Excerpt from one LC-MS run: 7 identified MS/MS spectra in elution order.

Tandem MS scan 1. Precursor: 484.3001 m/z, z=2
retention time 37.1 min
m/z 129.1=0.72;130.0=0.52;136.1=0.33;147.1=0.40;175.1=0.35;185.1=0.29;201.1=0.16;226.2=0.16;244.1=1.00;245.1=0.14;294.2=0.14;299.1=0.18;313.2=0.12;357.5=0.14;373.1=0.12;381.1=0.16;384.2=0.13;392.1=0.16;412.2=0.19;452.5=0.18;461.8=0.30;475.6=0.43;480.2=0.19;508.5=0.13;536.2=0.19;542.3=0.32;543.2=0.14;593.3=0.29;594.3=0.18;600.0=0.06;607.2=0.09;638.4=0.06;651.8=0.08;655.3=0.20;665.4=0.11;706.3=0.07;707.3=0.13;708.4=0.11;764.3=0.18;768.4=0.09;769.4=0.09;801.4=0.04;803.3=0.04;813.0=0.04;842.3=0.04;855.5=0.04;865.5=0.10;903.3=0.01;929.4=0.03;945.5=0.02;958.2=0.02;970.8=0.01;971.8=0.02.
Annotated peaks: y1 +K at 147.1 | y2 +P at 244.1 | y5 +ANI at 542.3 | y6 +I at 655.3 | y7 +L at 768.4 | b3 +QAL at 313.2 | y1-H2O at 129.1 | y2-H2O at 226.2 | y6-NH3 at 638.4 | b5-NH3 at 480.2 | b6-H2O at 593.3 | b7-H2O at 706.3 | b7-NH3 at 707.3 | b8-H2O at 803.3 | parent-H2O++ at 475.6 | y5 13C at 543.2
Best candidate: QALIANIPK
Assignment confidence: confident
Molecular formula: C44H78N12O12; Mass error: -0.6 ppm; Intensity explained: 46%; From protein: Piwi-like protein 1 (XELAEV_18014073mg, A0A974DSV2); Taxon: Xenopus laevis; Measured neutral mass: 966.586 Da; Order not shown by the fragments: Q1-A2, A5-I7

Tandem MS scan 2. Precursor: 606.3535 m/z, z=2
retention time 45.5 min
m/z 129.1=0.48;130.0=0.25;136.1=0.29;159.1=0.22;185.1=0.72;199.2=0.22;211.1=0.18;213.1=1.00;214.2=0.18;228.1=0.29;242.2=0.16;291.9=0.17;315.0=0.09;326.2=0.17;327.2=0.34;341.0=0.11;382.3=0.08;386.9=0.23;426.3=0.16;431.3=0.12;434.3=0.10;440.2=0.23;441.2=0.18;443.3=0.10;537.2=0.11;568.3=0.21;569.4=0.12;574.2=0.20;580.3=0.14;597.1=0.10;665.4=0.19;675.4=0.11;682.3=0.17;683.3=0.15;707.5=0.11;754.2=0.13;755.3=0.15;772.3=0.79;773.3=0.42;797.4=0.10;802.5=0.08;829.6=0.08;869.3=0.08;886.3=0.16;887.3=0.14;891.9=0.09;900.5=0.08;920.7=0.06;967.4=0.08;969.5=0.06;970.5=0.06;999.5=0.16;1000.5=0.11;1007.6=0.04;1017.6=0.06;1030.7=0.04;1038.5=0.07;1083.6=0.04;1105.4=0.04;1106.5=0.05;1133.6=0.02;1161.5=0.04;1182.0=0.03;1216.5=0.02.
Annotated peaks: y5 at 574.2 | y6 +T at 675.4 | y7 +P at 772.3 | y7++ at 386.9 | y8 +N at 886.3 | y9 +L at 999.5 | b2 +VL at 213.1 | b3 +L at 326.2 | b4 +N at 440.2 | b5 +P at 537.2 | b9 at 1007.6 | y3-H2O at 315.0 | y7-NH3 at 755.3 | a2 at 185.1 | parent-H2O++ at 597.1 | y7 13C at 773.3 | y9 13C at 1000.5
Best candidate: VLLNPTKLQDA
Assignment confidence: confident
Molecular formula: C54H94N14O17; Mass error: +0.3 ppm; Intensity explained: 44%; From protein: Anamorsin (ciapin1, Q4V7N8); Taxon: Xenopus laevis; Measured neutral mass: 1210.692 Da; Order not shown by the fragments: V1-L2, K7-Q9, D10-A11

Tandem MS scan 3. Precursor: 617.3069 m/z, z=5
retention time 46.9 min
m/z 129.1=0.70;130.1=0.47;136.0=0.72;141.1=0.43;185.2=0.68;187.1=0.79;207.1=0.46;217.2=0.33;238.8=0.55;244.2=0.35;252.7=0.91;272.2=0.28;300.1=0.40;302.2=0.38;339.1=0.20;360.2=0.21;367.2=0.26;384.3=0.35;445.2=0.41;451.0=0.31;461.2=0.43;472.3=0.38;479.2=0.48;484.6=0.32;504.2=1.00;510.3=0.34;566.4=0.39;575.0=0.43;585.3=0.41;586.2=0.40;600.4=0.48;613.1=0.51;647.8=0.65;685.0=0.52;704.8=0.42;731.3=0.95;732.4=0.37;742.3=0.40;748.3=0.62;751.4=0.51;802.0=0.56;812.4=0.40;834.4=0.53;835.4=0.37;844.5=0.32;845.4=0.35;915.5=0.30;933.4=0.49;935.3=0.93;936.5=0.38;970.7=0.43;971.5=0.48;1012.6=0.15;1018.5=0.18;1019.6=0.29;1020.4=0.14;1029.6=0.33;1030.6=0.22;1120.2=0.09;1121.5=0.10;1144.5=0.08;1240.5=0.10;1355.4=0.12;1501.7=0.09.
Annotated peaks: y6 at 731.3 | y7 +I at 844.5 | y8 +A at 915.5 | y9 +N at 1029.6 | y13 at 1501.7 | y14++ +T at 802.0 | y22++ at 1240.5 | b4 at 367.2 | b5 +H at 504.2 | b5++ at 252.7 | b6++ +V at 302.2 | b16+++ at 566.4 | b18+++ +ED at 647.8 | b21++ +INA at 1120.2 | y1-H2O at 129.1 | y9-NH3 at 1012.6 | b10-NH3 at 1019.6 | a4 at 339.1 | b10-H2O or b19-H2O++ at 1018.5 | y6 13C at 732.4 | b10-NH3 13C at 1020.4 | y9 13C at 1030.6
Best candidate: HGATHVFASKDSEITDEDINAILERGEK
Assignment confidence: confident
Molecular formula: C131H208N38O48; Mass error: -0.7 ppm; Intensity explained: 32%; Measured neutral mass: 3081.498 Da; Order not shown by the fragments: H1-T4, F7-I14, E17-D18, L23-K28

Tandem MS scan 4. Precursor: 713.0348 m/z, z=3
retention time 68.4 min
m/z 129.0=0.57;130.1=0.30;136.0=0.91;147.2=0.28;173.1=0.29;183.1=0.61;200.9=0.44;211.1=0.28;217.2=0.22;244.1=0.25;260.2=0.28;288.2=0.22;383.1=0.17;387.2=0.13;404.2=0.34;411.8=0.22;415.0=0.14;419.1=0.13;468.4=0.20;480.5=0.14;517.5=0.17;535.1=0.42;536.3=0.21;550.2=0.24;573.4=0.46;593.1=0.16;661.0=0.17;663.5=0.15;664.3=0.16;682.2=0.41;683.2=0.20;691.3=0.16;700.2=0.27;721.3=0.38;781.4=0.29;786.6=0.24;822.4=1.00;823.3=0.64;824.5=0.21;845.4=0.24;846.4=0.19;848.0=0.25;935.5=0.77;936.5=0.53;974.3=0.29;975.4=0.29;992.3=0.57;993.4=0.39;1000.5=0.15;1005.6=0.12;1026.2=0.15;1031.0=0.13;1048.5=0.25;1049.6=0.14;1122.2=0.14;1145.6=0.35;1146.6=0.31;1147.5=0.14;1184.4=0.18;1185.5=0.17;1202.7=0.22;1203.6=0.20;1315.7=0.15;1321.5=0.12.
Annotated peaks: y1 +K at 147.2 | y3 +KE at 404.2 | y4 +M at 535.1 | y5 +W at 721.3 | y6 +T at 822.4 | y6++ at 411.8 | y7 +L at 935.5 | y7++ at 468.4 | y8 +L at 1048.5 | y9 +P at 1145.6 | y9++ at 573.4 | y13++ at 848.0 | b8 at 992.3 | b10 +PL at 1202.7 | b11 +L at 1315.7 | y1-H2O at 129.0 | y3-NH3 at 387.2 | b2-H2O at 183.1 | b7-H2O at 845.4 | a2 at 173.1 | imm(Y) at 136.0 | y6 13C at 823.3 | y7 13C at 936.5 | b8 13C at 993.4 | y8 13C at 1049.6 | y9 13C at 1146.6 | b10 13C at 1203.6
Best candidate: EALEKEYEPLLTWMKEK
Assignment confidence: confident
Molecular formula: C98H153N21O30S; Mass error: +0.6 ppm; Intensity explained: 58%; Measured neutral mass: 2136.083 Da; Order not shown by the fragments: E1-E4, K5-E8, K15-E16

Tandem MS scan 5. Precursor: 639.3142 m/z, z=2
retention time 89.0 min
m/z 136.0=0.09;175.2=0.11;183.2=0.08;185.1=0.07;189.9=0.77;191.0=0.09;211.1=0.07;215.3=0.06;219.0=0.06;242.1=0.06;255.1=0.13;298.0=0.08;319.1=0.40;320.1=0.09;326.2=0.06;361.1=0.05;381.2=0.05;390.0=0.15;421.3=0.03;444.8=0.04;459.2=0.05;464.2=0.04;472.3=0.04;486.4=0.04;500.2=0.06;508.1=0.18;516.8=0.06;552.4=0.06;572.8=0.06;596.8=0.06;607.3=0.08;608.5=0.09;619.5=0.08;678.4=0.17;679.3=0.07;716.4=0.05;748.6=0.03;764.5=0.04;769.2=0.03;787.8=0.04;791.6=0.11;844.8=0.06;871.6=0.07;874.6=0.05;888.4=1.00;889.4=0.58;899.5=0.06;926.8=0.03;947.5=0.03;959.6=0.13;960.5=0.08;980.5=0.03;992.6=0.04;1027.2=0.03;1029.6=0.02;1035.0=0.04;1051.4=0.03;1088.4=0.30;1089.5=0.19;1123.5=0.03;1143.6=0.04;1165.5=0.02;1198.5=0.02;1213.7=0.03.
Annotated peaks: y1 +R at 175.2 | y3 +GE at 361.1 | y4 +F at 508.1 | y5 +V at 607.3 | y6 +A at 678.4 | y7 +L at 791.6 | y8 +P at 888.4 | y8++ at 444.8 | y9 +A at 959.6 | y10 +E at 1088.4 | b1 +[+42.0106]-M[+15.9949] at 189.9 | b2 +E at 319.1 | b3 +A at 390.0 | y8-NH3 at 871.6 | b8-H2O at 899.5 | a4 at 459.2 | y6 13C at 679.3 | y8 13C at 889.4 | y9 13C at 960.5 | y10 13C at 1089.5
Best candidate: [+42.0106]-M[+15.9949]EAPLAVFGER
Assignment confidence: confident
Molecular formula: C56H88N14O18S; Mass error: +1.3 ppm; Intensity explained: 67%; From protein: T-complex protein 1 subunit alpha (tcp1.L, Q7ZXN9); Taxon: Xenopus laevis; Measured neutral mass: 1276.614 Da; Order not shown by the fragments: G9-E10

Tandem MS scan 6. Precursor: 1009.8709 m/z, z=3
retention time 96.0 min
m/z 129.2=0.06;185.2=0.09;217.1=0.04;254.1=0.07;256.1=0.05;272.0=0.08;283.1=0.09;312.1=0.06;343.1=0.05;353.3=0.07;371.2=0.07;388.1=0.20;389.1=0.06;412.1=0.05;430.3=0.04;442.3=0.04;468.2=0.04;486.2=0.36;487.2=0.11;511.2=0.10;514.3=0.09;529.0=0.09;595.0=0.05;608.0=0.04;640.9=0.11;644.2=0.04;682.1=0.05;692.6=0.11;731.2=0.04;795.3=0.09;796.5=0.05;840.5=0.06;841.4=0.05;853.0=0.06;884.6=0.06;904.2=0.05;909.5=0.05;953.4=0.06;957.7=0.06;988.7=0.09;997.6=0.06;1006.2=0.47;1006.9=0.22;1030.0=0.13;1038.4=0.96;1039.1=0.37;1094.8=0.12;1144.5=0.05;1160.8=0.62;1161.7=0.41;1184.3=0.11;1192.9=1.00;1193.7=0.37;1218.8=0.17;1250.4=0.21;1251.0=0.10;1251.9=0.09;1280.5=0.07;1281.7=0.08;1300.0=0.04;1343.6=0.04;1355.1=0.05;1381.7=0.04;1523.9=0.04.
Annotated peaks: y4 at 514.3 | y11++ at 640.9 | y13 +NE at 1523.9 | y15++ +PM[+15.9949] at 884.6 | y18++ +PPI at 1038.4 | y18+++ at 692.6 | y19++ +I at 1094.8 | y21++ +PV at 1192.9 | y22++ +D at 1250.4 | y23++ +V at 1300.0 | b3 +ASP at 256.1 | b4 +S at 343.1 | b5 +S at 430.3 | b7 +VD at 644.2 | b9 +PV at 840.5 | b10 +I at 953.4 | b5-H2O at 412.1 | b6-H2O at 511.2
Best candidate: ASPSSVDPVIPPIPM[+15.9949]NEPPPGFRDILLR
Assignment confidence: probable
Molecular formula: C137H219N35O40S; Mass error: +0.3 ppm; Intensity explained: 36%; From protein: Pyruvate carboxylase (pc.L, A0A974D4L2); Taxon: Xenopus laevis; Measured neutral mass: 3026.591 Da; Order not shown by the fragments: A1-P3, P8-V9, P11-I13, P14-M15, N16-E17, P18-D24, I25-R28

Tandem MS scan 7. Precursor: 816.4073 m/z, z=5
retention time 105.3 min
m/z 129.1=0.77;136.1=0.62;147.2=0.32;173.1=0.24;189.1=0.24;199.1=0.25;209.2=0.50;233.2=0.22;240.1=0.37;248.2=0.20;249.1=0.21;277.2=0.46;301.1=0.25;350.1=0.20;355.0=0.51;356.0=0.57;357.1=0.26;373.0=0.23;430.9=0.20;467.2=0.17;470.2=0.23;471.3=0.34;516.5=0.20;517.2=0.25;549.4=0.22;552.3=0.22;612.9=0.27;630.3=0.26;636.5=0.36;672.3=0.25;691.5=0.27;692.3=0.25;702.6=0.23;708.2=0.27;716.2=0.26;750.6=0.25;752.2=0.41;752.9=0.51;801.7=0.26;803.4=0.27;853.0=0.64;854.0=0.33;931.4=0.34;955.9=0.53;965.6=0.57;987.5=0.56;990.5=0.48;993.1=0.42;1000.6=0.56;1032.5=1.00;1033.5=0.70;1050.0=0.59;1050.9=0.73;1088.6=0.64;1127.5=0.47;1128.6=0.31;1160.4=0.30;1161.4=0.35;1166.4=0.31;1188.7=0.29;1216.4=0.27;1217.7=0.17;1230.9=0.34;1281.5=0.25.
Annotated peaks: y1 +K at 147.2 | y2 +T at 248.2 | y5 +STL at 549.4 | y9 at 1032.5 | y10 +K at 1160.4 | y17++ at 990.5 | y26+++ at 993.1 | b2 +AH at 209.2 | b3 +F at 356.0 | b4 +N at 470.2 | b5++ +M at 301.1 | b6 +D at 716.2 | b8++ +ES at 467.2 | b18++ at 1000.6 | b19++ +V at 1050.0 | y1-H2O at 129.1 | y9 13C at 1033.5
Best candidate: AHFNMDESGLLTLDRVEAVFETVVDEKPEQESTLTK
Assignment confidence: confident
Molecular formula: C177H281N45O63S; Mass error: +2.8 ppm; Intensity explained: 32%; From protein: Hypoxia up-regulated protein 1 (hyou1.L, A0A1L8FLI2); Taxon: Xenopus laevis; Measured neutral mass: 4077.000 Da; Order not shown by the fragments: A1-H2, E7-S8, G9-L10, L11-A18, F20-E26, P28-E31, S32-L34

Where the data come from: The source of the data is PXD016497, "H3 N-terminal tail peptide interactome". Species of origin: Xenopus laevis. Conditions of this sample: material: egg extract; extract: biotinylated H3.3 N-terminal tail peptide pull-down, streptavidin beads. Protease for the digest: trypsin. The instrument was Orbitrap Fusion, and the fragmentation method was HCD. Fragment m/z values are accurate only to about 0.5.